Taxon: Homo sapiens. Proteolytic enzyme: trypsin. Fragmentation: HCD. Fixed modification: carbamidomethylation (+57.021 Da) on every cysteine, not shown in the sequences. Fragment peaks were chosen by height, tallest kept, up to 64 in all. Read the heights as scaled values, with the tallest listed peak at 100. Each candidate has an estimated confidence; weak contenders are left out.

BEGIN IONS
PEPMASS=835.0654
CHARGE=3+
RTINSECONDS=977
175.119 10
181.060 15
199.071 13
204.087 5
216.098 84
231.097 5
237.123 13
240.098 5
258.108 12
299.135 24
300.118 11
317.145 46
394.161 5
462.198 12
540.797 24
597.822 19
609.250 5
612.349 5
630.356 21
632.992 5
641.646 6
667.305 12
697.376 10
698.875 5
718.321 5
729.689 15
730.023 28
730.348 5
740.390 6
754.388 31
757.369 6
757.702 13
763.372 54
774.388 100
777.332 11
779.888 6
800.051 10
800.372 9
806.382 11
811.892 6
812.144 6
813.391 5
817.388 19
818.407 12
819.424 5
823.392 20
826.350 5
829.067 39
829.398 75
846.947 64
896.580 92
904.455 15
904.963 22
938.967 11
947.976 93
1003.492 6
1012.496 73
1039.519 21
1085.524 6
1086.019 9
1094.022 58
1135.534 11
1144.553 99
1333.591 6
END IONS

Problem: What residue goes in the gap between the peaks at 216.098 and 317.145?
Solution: With a residue mass of 101.048, threonine (T) matches the gap of 101.047.

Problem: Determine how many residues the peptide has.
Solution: Length: 23 residues.

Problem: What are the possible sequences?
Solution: SQTYESDGKNQANPSRQPGSVPR (confidence 99%)

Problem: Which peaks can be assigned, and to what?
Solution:
- 1144.553: y21(2+)
- 947.976: y18(2+)
- 216.098: b2
- 829.398: p-NH3(3+)
- 1012.496: y19(2+)
- 846.947: y16(2+)
- 1094.022: y20(2+)
- 763.372: y21(3+)
- 317.145: b3
- 829.067: p-H2O(3+)
- 754.388: y14(2+)
- 730.023: y20(3+) 13C
- 540.797: y10(2+)
- 299.135: b3-H2O
- 904.963: y17(2+) 13C
- 597.822: y11(2+)
- 904.455: y17(2+)
- 729.689: y20(3+)
- 199.071: b2-NH3
- 462.198: b4-H2O
- 938.967: y18-H2O(2+)
- 300.118: b3-NH3
- 175.119: y1
- 1086.019: y20-NH3(2+) 13C
- 1003.492: y19-H2O(2+)
- 1085.524: y20-NH3(2+)
- 612.349: y6
- 609.250: b5
- 394.161: internal TYE